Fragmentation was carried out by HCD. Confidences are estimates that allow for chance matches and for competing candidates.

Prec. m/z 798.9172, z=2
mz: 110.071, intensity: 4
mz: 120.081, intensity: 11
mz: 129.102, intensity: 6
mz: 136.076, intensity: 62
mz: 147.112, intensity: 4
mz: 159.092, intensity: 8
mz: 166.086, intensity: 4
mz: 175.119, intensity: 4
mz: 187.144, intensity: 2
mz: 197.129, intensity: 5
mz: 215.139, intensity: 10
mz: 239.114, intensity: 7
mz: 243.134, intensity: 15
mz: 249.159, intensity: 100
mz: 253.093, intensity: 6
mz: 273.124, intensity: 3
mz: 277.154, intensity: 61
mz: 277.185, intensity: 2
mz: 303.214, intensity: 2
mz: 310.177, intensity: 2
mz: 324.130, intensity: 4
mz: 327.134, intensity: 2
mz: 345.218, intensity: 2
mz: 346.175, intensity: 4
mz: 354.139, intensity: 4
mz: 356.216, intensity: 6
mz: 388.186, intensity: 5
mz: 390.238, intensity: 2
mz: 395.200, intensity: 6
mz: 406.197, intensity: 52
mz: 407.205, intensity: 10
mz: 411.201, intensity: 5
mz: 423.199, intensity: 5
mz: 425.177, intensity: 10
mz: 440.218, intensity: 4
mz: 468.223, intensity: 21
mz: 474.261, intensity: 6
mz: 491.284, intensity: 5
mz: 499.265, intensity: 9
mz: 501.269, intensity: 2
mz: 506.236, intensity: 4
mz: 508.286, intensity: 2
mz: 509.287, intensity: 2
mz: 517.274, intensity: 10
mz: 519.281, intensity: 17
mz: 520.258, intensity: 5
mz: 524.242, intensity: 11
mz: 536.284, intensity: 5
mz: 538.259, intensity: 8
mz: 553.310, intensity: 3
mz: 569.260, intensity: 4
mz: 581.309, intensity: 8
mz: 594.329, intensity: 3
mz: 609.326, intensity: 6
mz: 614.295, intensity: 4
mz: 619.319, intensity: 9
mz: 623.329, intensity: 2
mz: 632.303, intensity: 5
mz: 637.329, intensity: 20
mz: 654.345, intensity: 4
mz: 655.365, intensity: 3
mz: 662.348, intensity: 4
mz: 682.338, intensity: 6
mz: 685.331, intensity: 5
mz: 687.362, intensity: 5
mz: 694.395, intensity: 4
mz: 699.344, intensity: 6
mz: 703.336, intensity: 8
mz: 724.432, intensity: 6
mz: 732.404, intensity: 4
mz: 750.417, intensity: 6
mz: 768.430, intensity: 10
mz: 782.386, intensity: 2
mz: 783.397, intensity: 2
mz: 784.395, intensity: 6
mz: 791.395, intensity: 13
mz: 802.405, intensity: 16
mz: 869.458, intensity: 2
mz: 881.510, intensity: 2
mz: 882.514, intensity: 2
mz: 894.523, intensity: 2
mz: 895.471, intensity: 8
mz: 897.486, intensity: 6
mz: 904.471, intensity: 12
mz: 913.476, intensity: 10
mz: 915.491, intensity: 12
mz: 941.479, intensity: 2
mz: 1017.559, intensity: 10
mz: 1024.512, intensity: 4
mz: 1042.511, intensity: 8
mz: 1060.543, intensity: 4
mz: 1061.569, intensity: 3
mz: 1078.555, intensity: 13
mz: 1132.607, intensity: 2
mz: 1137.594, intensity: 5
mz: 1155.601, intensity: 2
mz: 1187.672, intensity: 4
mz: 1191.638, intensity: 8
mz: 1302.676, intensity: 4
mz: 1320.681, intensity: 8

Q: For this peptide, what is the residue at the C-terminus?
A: Phenylalanine, written F.

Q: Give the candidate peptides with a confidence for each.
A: YLELYIVADHTLF
Probability correct: 0.99

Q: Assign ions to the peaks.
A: 110.07: imm(H) | 120.08: imm(F) | 136.08: imm(Y) | 166.09: y1 | 187.14: internal TL-CO | 197.13: internal TL-H2O | 215.14: internal TL | 239.11: internal HT | 243.13: internal LE | 249.16: a2 | 253.09: internal DH | 277.15: b2 | 324.13: internal ADH | 354.14: internal DHT | 356.22: internal LEL | 388.19: b3-H2O | 390.24: internal LYI | 406.20: b3 | 423.20: internal VADH | 425.18: internal ADHT | 491.28: a4 | 499.27: y4-H2O | 501.27: b4-H2O | 517.27: y4 | 519.28: b4 | 614.30: y5-H2O | 632.30: y5 | 654.35: a5 | 682.34: b5 | 685.33: y6-H2O | 703.34: y6 | 784.40: y7-H2O | 802.41: y7 | 897.49: y8-H2O | 915.49: y8 | 1060.54: y9-H2O | 1078.56: y9 | 1191.64: y10 | 1302.68: y11-H2O | 1320.68: y11

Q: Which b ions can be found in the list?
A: b2, b3, b4 and b5.

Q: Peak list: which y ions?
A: y1, y4, y5, y6, y7, y8, y9, y10 and y11.